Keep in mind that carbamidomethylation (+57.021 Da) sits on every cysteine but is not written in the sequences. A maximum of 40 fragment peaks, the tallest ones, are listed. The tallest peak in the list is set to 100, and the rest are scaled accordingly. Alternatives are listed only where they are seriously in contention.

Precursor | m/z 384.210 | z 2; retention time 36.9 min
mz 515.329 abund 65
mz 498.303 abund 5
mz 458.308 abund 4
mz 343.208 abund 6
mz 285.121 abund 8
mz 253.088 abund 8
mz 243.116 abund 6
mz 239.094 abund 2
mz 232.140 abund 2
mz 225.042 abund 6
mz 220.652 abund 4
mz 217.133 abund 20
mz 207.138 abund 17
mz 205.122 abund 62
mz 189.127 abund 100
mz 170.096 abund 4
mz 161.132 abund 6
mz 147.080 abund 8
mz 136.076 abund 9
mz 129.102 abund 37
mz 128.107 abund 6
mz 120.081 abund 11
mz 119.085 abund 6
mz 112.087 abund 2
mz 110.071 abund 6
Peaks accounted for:
ion	m/z
H immonium	110.07
R-NH3 immonium	112.09
y_2	189.13
b_2	253.09
y_4	458.31
y_5-NH3	498.30
y_5	515.33
Peptide matches:
1. HDGRLVA (80%)

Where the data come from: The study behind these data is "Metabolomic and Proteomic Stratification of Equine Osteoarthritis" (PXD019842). The biological source of the sample is Equus caballus. The sample: material: synovial fluid; extract: ProteoMiner depleted. Proteins were cut into peptides with trypsin. The instrument in this experiment was Q Exactive.